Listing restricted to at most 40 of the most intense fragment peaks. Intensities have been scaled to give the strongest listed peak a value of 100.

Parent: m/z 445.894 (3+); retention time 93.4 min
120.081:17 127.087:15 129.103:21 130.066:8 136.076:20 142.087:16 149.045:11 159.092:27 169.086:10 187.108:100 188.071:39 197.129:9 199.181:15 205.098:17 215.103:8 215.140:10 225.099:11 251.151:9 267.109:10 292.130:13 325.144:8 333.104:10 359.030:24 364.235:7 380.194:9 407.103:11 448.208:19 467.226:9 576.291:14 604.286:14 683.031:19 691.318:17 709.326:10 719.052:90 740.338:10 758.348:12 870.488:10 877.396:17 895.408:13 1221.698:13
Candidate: DVIIHEISHSW [99%]
PTMs: none | Monoisotopic mass: 1334.6619 Da | Intensity explained: 36% | Bonds covered: 5 of 10 | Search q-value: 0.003 | Neutral mass: 1334.660 Da | Order taken from the database: D1-V2, E6-H9
Fragment ions:
m/z 205.098: y1
m/z 292.130: y2
m/z 758.348: y6
m/z 895.408: y7
m/z 448.208: y7(2+)
m/z 215.103: b2
m/z 740.338: y6-H2O
m/z 877.396: y7-H2O
m/z 187.108: a2
m/z 364.235: int IIH
m/z 380.194: int IHE
m/z 467.226: int HEIS
m/z 159.092: imm(W)

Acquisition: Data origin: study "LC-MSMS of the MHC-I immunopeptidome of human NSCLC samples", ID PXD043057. Organism: Homo sapiens. Digestion protocol: none (no protease). The measurements were made on orbitrap.